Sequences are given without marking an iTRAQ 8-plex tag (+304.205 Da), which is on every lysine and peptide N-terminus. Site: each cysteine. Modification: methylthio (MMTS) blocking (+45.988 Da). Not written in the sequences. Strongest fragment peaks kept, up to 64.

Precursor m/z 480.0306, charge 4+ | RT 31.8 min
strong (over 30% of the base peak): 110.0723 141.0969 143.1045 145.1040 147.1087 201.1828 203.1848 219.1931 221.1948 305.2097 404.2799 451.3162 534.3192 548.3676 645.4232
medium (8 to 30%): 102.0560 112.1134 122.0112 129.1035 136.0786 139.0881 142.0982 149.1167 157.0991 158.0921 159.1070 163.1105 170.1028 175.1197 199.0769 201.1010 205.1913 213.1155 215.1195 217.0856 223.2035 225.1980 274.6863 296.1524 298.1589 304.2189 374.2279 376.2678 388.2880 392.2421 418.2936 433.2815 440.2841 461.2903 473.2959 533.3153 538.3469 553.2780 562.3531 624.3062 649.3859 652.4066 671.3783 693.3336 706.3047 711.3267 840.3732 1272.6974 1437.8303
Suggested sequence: VCASEKPPK
Estimated confidence: high
Could also be: nothing close
Molecular formula: C63[13C]21H145N20[15N]3O22S2
Theoretical neutral mass: 1916.0992 Da
Intensity explained: 35%
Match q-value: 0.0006
From protein: Ubiquitin carboxyl-terminal hydrolase 5 (USP5, P45974)
Residues: 837-845
Protein's organism: Homo sapiens
Peak identities: 451.3162 y1, 645.4232 y3, 305.2097 tag ion, 548.3676 y2, 404.2799 b1, 553.2780 b2, 1272.6974 b6, 693.3336 b4-H2O, 274.6863 y2²⁺, 624.3062 b3, 102.0560 imm. E, 840.3732 b5

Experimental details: Species: Homo sapiens. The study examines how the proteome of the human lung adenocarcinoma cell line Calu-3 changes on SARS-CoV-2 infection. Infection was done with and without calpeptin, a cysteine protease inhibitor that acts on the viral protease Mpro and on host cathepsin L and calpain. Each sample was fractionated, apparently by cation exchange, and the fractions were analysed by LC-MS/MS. Conditions of this sample: strain: Calu-3; material: cells. Digestion protease: trypsin. Data acquired on TripleTOF 5600.